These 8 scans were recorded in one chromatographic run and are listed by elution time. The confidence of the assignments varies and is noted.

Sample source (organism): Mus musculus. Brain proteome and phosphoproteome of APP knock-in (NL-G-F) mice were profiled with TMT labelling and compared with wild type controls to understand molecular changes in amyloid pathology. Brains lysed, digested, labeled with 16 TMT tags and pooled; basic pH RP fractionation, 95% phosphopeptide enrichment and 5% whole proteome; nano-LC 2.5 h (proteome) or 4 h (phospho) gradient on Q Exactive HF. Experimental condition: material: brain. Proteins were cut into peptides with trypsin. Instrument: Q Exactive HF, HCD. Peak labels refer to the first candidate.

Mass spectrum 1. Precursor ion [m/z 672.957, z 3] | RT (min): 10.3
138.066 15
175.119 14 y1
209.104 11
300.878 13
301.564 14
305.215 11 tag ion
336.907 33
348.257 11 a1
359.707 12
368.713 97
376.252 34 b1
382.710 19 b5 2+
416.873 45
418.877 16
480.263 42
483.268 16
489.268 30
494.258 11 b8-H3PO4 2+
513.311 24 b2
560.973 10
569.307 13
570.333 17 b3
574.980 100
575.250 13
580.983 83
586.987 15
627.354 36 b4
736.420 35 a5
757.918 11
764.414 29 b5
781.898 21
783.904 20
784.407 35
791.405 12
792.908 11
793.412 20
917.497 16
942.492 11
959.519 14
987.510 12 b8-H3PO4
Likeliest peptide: [+304.2071]-AHGGHPGS[+79.9663]PRGS[+79.9663]LS[+79.9663]R (fairly confident, 95%)
Formula: C68[13C]7H125N26[15N]2O31P3
Calculated mass: 2015.8454 Da
Backbone bonds with an ion: 6 of 14
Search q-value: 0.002
Protein match: Proline-rich transmembrane protein 2 (Prrt2, E9PUL5)
Protein positions: 237-251
Organism: Mus musculus
Precursor neutral mass: 2015.849 Da

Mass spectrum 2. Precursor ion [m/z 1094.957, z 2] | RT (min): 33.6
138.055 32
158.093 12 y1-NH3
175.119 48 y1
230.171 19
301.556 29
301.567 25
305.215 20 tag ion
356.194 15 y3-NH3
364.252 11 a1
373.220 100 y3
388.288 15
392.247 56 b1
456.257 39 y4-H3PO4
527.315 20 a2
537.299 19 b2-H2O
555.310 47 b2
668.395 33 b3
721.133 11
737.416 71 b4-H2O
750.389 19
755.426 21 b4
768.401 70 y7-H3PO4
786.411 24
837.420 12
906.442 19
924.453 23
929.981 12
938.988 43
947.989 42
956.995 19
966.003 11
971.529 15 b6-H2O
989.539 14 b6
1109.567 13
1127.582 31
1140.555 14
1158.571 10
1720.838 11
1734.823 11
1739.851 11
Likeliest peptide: [+304.2071]-SYISPHS[+79.9663]S[+79.9663]PSQT[+79.9663]PTR (fairly confident, 90%)
Formula: C78[13C]7H137N22[15N]2O37P3
Calculated mass: 2187.8965 Da
Backbone bonds with an ion: 7 of 14
Protein match: Autophagy related 2B (Atg2b, A0A1Y7VNP1)
Protein positions: 415-429
Organism: Mus musculus
Precursor neutral mass: 2187.899 Da

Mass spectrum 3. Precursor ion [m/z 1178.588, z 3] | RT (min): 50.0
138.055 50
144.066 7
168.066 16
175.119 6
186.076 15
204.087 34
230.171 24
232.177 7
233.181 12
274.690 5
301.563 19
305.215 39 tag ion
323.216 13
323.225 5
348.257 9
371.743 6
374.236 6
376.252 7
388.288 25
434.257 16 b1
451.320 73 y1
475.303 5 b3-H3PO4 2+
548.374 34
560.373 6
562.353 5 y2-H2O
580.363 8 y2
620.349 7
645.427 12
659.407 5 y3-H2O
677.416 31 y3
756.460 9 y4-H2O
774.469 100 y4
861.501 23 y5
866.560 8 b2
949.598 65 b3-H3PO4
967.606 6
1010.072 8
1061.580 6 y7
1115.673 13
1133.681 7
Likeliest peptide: [+304.2071]-EK[+304.2071]T[+79.9663]PS[+79.9663]PK[+304.2071]EEDEEAESPPEK[+304.2071] via the M+1 peak (fairly confident, 90%)
Formula: C122[13C]28H244N26[15N]8O57P2
Calculated mass: 3531.7417 Da
Backbone bonds with an ion: 8 of 18
Protein match: Nuclear ubiquitous casein and cyclin-dependent kinase substrate 1 (Nucks1, Q80XU3)
Protein positions: 200-218
Organism: Mus musculus
Precursor neutral mass: 3532.742 Da (M+1 peak)

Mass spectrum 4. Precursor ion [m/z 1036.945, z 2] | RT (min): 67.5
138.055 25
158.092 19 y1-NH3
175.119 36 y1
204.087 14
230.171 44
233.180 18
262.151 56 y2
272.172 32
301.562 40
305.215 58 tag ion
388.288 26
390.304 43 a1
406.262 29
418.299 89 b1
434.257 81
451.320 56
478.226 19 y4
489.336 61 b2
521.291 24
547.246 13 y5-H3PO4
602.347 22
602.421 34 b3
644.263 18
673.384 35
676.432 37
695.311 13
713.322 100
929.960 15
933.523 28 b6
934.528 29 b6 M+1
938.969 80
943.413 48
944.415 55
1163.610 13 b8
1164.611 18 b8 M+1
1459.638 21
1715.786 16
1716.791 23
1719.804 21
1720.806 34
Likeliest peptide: [+304.2071]-LALSEDTEPS[+79.9663]S[+79.9663]SESR via the M+1 peak (fairly confident, 90%)
Formula: C72[13C]7H133N19[15N]2O39P2
Calculated mass: 2070.8720 Da
Backbone bonds with an ion: 8 of 14
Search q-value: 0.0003
Protein match: Protein FAM171A2 (Fam171a2, A2A699)
Protein positions: 720-734
Organism: Mus musculus
Precursor neutral mass: 2071.875 Da (M+1 peak)

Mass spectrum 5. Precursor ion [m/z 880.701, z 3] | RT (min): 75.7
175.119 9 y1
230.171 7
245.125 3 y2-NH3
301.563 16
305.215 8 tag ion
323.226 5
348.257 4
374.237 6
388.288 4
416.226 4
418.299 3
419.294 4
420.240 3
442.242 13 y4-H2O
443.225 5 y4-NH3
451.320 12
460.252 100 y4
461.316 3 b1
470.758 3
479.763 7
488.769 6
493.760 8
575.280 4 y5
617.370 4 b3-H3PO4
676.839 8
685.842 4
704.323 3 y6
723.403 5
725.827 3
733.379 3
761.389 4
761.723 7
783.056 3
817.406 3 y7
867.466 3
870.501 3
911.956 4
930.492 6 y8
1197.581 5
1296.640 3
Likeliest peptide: [+304.2071]-RSS[+79.9663]SY[+79.9663]HVS[+79.9663]M[+15.9949]DLLEDPTSR (doubtful, 20%); [+304.2071]-RS[+79.9663]SSY[+79.9663]HVS[+79.9663]M[+15.9949]DLLEDPTSR (doubtful, 15%); [+304.2071]-RSS[+79.9663]S[+79.9663]Y[+79.9663]HVSM[+15.9949]DLLEDPTSR (doubtful, 15%); [+304.2071]-RS[+79.9663]SS[+79.9663]Y[+79.9663]HVSM[+15.9949]DLLEDPTSR (doubtful, 10%); another sequence or form (tentative, 40%)
Positional isomers that this scan does not fully resolve.
Precursor neutral mass: 2639.081 Da

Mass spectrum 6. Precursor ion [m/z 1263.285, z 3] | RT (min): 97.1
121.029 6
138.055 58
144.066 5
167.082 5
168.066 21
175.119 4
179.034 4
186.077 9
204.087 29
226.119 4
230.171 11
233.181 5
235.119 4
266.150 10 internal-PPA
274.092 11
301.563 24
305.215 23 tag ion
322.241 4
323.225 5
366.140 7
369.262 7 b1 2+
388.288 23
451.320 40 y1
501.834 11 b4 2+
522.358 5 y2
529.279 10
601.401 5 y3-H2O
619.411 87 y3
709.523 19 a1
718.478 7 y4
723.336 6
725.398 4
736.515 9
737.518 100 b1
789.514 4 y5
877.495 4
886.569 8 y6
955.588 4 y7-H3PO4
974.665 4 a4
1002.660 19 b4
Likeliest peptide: [+304.2071]-K[+304.2071]PPAPPS[+79.9663]PVQS[+79.9663]QS[+79.9663]PSTNWS[+79.9663]PAVPAK[+304.2071] (doubtful, 25%); [+304.2071]-K[+304.2071]PPAPPS[+79.9663]PVQSQS[+79.9663]PS[+79.9663]TNWS[+79.9663]PAVPAK[+304.2071] (doubtful, 20%); [+304.2071]-K[+304.2071]PPAPPS[+79.9663]PVQSQS[+79.9663]PST[+79.9663]NWS[+79.9663]PAVPAK[+304.2071] (doubtful, 15%); [+304.2071]-K[+304.2071]PPAPPS[+79.9663]PVQS[+79.9663]QSPS[+79.9663]TNWS[+79.9663]PAVPAK[+304.2071] (doubtful, 5%); another sequence or form (doubtful, 35%)
Positional isomers that this scan does not fully resolve.
Precursor neutral mass: 3786.833 Da

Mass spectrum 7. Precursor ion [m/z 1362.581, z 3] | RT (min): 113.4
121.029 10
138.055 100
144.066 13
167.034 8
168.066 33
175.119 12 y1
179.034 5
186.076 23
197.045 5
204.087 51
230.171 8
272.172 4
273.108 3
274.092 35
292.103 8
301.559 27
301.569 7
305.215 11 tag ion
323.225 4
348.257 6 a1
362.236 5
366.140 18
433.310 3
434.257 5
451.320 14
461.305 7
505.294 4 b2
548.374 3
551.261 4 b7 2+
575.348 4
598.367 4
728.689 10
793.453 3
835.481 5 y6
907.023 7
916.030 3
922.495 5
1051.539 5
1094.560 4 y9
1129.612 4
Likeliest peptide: [+304.2071]-AEQSHEDSSSEDSDVETDGQASGGS[+79.9663]DSGDWIFTIR (doubtful, 10%); [+304.2071]-AEQSHEDSSSEDSDVETDGQAS[+79.9663]GGSDSGDWIFTIR (doubtful, 10%); [+304.2071]-AEQSHEDSSSEDS[+79.9663]DVETDGQASGGSDSGDWIFTIR (doubtful, 10%); [+304.2071]-AEQSHEDS[+79.9663]SSEDSDVETDGQASGGSDSGDWIFTIR (doubtful, 5%); another sequence or form (leaning, 65%)
Positional isomers that this scan does not fully resolve.
Precursor neutral mass: 4084.721 Da

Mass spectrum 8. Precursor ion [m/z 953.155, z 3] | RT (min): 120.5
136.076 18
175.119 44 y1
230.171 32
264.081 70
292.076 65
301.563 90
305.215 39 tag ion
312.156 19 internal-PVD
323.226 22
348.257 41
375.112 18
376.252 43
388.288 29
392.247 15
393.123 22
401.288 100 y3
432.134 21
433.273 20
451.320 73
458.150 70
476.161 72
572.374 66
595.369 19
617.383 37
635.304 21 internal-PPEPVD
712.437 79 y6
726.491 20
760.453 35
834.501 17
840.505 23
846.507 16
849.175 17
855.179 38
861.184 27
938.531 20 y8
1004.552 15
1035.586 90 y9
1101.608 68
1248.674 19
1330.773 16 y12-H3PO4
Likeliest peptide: [+304.2071]-K[+304.2071]TSRS[+79.9663]T[+79.9663]LS[+79.9663]LPPEPVDIIR (doubtful, 20%); [+304.2071]-K[+304.2071]TS[+79.9663]RS[+79.9663]TLS[+79.9663]LPPEPVDIIR (doubtful, 15%); [+304.2071]-K[+304.2071]TS[+79.9663]RST[+79.9663]LS[+79.9663]LPPEPVDIIR (doubtful, 15%); [+304.2071]-K[+304.2071]T[+79.9663]S[+79.9663]RSTLS[+79.9663]LPPEPVDIIR (doubtful, 15%); another sequence or form (doubtful, 35%)
Positional isomers that this scan does not fully resolve.
Precursor neutral mass: 2856.443 Da